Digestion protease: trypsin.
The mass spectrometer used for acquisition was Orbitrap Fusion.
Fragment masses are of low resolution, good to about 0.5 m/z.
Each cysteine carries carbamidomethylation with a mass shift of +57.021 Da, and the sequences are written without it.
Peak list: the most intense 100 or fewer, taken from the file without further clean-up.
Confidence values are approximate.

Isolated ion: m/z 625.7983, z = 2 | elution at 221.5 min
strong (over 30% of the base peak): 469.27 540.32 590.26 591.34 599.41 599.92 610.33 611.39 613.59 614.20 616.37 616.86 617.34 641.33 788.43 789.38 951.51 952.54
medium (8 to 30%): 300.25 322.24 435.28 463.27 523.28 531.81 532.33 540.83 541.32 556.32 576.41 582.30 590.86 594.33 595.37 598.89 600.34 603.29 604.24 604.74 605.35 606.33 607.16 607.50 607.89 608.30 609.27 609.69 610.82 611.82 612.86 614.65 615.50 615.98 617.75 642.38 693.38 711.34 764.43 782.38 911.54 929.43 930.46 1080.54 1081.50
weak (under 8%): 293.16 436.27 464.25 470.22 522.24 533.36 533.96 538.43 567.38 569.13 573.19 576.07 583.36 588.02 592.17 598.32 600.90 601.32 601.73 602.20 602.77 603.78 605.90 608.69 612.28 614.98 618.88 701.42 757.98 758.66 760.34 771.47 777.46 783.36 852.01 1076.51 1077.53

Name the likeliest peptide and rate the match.
VAEYFTAM(+15.99)FR [99%]

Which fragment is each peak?
b3 (300.25), y2 (322.24), a4 (435.28), b4 (463.27), b4+i (464.25), y3 (469.27), y3+i (470.22), y4-H2O (522.24), y4-NH3 (523.28), y4 (540.32), y8²⁺ (540.83), y9²⁺ (576.41), a5 (582.30), b5 (610.33), prec-H2O²⁺ (616.86), y5 (641.33), y5+i (642.38), b6-H2O (693.38), b6 (711.34), b7-H2O (764.43), y6-NH3 (771.47), b7 (782.38), b7+i (783.36), y6 (788.43), y6+i (789.38), b8 (929.43), b8+i (930.46), y7 (951.51), y7+i (952.54), b9 (1076.51), y8 (1080.54), y8+i (1081.50)

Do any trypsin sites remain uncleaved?
No site was missed.

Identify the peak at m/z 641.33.
mz=641.33; ion=y5; description=the last 5 residues (TAMFR), charge 1+

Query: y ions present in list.
y2, y3, y4, y5, y6, y7, y8 and y9.